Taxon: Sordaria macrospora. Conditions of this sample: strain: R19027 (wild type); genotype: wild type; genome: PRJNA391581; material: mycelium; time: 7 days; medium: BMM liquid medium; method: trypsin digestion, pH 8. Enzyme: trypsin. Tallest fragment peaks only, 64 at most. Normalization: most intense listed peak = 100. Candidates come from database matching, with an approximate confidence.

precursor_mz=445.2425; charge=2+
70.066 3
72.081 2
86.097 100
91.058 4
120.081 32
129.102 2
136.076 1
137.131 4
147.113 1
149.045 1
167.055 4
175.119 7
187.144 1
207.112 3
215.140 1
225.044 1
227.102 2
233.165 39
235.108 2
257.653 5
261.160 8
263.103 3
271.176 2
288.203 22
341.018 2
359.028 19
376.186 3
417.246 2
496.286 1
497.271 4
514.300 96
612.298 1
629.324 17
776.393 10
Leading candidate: IFDPELR (99%)
Monoisotopic mass: 888.4705 Da
Bonds covered: 6 of 6
Organism: Sordaria macrospora
Order not fixed by the main ion series: none
Peak identities: y1+ at 175.119 | y2+ at 288.203 | y3+ at 417.246 | y4+ at 514.300 | y4++ at 257.653 | y5+ at 629.324 | y6+ at 776.393 | b2+ at 261.160 | b3+ at 376.186 | y2-NH3+ at 271.176 | y4-H2O+ at 496.286 | y4-NH3+ at 497.271 | y5-NH3+ at 612.298 | a2+ at 233.165 | internal PE at 227.102 | internal FD-CO at 235.108 | internal FD at 263.103 | immonium P at 70.066 | immonium L/I at 86.097 | immonium F at 120.081